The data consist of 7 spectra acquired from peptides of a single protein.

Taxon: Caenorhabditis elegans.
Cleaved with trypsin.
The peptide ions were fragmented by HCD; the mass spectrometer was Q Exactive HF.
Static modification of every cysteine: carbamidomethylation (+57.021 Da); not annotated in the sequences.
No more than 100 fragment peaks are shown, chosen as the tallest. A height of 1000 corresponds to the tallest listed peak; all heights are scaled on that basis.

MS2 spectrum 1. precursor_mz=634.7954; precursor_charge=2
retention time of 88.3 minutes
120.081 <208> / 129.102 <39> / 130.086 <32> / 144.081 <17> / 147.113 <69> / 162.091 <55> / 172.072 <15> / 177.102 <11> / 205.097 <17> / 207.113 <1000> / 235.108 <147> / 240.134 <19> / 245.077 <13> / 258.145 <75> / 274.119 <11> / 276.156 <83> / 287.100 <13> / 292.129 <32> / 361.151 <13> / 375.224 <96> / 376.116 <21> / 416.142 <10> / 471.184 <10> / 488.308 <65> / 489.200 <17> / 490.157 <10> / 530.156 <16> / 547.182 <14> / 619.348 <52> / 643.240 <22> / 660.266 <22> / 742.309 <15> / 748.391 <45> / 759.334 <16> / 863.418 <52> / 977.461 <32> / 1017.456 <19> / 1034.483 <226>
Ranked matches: {"SFGNDEMLVEK": "99%"}
Interpreted peaks:
mz,ion
120.081,Imm-F
129.102,y1-H2O
130.086,y1-NH3
147.113,y1
172.072,int. GN
177.102,int. FG-CO
205.097,int. FG
207.113,a2
235.108,b2
245.077,int. DE
258.145,y2-H2O
274.119,b3-H2O
276.156,y2
287.100,int. GND
292.129,b3
375.224,y3
376.116,int. DEM
416.142,int. GNDE
488.308,y4
489.200,int. DEML
490.157,int. NDEM
619.348,y5
748.391,y6
863.418,y7
977.461,y8
1017.456,y9-NH3
1034.483,y9

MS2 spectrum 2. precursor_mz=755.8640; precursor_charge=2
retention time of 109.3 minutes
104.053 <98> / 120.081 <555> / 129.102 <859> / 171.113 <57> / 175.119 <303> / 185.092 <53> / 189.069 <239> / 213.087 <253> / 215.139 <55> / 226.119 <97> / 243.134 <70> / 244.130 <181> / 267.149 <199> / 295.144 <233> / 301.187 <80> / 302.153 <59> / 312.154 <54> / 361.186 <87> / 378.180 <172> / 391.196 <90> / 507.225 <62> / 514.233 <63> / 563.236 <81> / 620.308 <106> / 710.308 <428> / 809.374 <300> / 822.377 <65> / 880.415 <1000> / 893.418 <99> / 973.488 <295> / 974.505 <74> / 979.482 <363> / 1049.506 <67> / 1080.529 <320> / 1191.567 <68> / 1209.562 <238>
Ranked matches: {"MGIETVAVFSDADR": "99%"}
Interpreted peaks:
mz,ion
104.053,Imm-M
120.081,Imm-F
171.113,int. GI
175.119,y1
189.069,b2
215.139,int. IE-CO
243.134,int. IE
302.153,b3
361.186,y3
514.233,b5-H2O
563.236,y5
710.308,y6
809.374,y7
880.415,y8
979.482,y9
1080.529,y10
1191.567,y11-H2O
1209.562,y11
Probable second peptide in the scan: DKFPDIPIHVHTHDTSGAGVAAMLECAK (4+), giving b2 244.130, y3 378.180, b3 391.196, y4 507.225, y5 620.308, y8 893.418, y10 1049.506

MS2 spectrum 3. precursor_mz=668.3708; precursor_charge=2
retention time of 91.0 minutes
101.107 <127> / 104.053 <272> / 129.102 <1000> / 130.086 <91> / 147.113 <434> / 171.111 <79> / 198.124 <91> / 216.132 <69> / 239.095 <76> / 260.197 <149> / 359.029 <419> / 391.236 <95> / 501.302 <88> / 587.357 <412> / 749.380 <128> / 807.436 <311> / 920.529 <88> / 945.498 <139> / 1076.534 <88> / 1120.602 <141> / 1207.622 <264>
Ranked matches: {"KSAEIGYPVMLK": "99%"}
Interpreted peaks:
mz,ion
101.107,a1
104.053,Imm-M
129.102,y1-H2O
130.086,y1-NH3
147.113,y1
171.111,int. IG
198.124,b2-H2O
216.132,b2
260.197,y2
391.236,y3
587.357,y5
749.380,b7
807.436,y7
920.529,y8
945.498,b9
1076.534,b10
1120.602,y10
1207.622,y11

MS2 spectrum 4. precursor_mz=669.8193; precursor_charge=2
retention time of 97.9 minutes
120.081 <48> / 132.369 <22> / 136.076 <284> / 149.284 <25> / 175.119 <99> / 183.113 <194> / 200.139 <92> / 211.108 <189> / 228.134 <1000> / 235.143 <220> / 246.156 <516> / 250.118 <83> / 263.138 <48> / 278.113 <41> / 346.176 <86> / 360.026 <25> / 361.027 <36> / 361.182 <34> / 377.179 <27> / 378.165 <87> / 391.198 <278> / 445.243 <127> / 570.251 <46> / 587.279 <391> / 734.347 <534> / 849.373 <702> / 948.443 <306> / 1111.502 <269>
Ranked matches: {"LNYVDFPEDAR": "99%"}
Interpreted peaks:
mz,ion
120.081,Imm-F
136.076,Imm-Y
175.119,y1
200.139,a2
211.108,b2-NH3
228.134,b2
235.143,int. YV-CO
246.156,y2
250.118,int. NY-CO
263.138,int. YV
278.113,int. NY
361.182,y3
377.179,int. NYV
378.165,int. YVD
391.198,b3
570.251,y5-NH3
587.279,y5
734.347,y6
849.373,y7
948.443,y8
1111.502,y9

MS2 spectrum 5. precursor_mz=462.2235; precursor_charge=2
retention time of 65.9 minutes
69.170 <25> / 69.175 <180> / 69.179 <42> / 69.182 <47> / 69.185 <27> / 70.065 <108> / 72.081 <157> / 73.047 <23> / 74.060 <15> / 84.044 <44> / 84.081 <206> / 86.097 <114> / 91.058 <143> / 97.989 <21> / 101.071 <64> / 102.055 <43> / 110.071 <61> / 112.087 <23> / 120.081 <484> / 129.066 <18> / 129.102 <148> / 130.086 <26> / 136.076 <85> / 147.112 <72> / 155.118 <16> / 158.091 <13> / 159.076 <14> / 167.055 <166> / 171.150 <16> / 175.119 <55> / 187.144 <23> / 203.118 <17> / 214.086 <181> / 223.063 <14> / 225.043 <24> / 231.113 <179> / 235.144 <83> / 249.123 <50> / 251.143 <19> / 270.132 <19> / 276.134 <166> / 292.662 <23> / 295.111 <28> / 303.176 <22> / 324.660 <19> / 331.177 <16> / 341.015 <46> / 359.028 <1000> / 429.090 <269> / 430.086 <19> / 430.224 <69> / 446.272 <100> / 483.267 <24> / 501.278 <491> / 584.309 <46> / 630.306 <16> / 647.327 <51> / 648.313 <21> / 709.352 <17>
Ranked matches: {"GAFM[Oxidation]PTAGR": "99%"}
Interpreted peaks:
mz,ion
70.065,Imm-P
74.060,Imm-T
101.071,a2
112.087,Imm-R-NH3
120.081,Imm-F
129.066,b2
158.091,y1-NH3
175.119,y1
251.143,y5^2
276.134,b3
292.662,y6-CH4SO^2
303.176,y3
324.660,y6^2
430.224,precursor-CH4SO^2
483.267,y5-H2O
501.278,y5
630.306,y6-H2O
648.313,y6

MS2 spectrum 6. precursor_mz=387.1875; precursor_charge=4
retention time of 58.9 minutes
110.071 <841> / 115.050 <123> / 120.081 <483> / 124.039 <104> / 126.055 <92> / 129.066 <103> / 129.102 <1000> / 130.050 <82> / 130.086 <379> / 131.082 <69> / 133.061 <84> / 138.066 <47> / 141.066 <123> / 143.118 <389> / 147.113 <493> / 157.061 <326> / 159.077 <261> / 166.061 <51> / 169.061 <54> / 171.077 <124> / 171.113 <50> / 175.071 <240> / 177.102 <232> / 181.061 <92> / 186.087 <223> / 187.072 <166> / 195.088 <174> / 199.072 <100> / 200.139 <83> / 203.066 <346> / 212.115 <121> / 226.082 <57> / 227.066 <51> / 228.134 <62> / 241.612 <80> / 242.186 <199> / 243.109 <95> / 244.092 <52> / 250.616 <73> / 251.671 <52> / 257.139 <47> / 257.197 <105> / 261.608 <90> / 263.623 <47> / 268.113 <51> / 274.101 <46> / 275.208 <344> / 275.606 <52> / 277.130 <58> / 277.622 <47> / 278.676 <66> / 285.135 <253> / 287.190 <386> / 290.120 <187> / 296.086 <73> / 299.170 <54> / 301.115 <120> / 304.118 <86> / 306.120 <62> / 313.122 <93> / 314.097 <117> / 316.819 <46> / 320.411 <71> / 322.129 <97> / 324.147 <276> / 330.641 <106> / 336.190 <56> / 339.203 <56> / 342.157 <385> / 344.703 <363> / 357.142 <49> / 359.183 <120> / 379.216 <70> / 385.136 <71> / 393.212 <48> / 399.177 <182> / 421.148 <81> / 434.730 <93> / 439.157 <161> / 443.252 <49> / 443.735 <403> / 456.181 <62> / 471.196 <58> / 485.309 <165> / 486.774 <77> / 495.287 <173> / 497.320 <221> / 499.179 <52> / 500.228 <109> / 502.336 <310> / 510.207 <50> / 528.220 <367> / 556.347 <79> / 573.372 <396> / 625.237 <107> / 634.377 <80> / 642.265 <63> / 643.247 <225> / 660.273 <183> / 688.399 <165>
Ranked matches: {"GFHGEDQSDANLKK": "99%"}
Interpreted peaks:
mz,ion
110.071,Imm-H
120.081,Imm-F
129.102,y1-H2O
130.086,y1-NH3
147.113,y1
159.077,int. GE-CO
169.061,int. GE-H2O
175.071,int. SD-CO
177.102,a2
186.087,int. AN
187.072,int. GE
195.088,int. HG
200.139,int. NL-CO
203.066,int. SD
228.134,int. NL
242.186,int. LK
244.092,int. DQ
251.671,y4^2
257.139,int. FH-CO
257.197,y2-H2O
274.101,int. SDA
275.208,y2
278.676,y5-NH3^2
285.135,int. FH
287.190,y5^2
299.170,int. ANL
301.115,int. DAN
313.122,b6-H2O^2
322.129,b6^2
324.147,b3-H2O
336.190,y6-NH3^2
342.157,b3
344.703,y6^2
379.216,y7-H2O^2
399.177,b4
439.157,int. HGED
443.735,y8-NH3^2
471.196,int. FHGE
485.309,y4-NH3
500.228,a5
502.336,y4
510.207,b5-H2O
528.220,b5
556.347,y5-NH3
573.372,y5
625.237,b6-H2O
643.247,b6
688.399,y6

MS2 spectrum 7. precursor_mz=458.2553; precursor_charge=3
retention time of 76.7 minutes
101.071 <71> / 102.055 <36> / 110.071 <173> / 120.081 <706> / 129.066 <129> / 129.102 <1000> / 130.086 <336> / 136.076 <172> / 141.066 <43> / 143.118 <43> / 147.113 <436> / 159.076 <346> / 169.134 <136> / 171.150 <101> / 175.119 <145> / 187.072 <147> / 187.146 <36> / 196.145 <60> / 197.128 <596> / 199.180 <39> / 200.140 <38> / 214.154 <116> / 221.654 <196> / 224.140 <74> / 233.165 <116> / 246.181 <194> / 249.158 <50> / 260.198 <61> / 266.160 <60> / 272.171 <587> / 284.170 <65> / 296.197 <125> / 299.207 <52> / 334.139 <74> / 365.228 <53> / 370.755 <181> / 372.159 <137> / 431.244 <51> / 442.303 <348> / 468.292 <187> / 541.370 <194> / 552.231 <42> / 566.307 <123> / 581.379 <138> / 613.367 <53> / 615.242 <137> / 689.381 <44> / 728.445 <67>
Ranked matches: {"QIM[Oxidation]EDAKVPVVK": "99%"}
Interpreted peaks:
mz,ion
101.071,a1
102.055,Imm-E
129.102,y1-H2O
130.086,y1-NH3
147.113,y1
214.154,a2
221.654,y4^2
224.140,b2-H2O
246.181,y2
296.197,int. VPV
299.207,int. AKV
370.755,y7^2
372.159,b3-NH3
442.303,y4
541.370,y5
566.307,y10^2
615.242,b5-H2O

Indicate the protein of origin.
Methylcrotonoyl-CoA carboxylase subunit alpha, mitochondrial (mccc-1, O45430).

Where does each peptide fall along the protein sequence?
MGIETVAVFSDADR (41-54), QIMEDAKVPVVK (138-149), GFHGEDQSDANLKK (150-163), KSAEIGYPVMLK (164-175), SFGNDEMLVEK (208-218), GAFMPTAGR (364-372), LNYVDFPEDAR (373-383).

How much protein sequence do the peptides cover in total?
Sequence coverage is 12% (83 of 671 residues).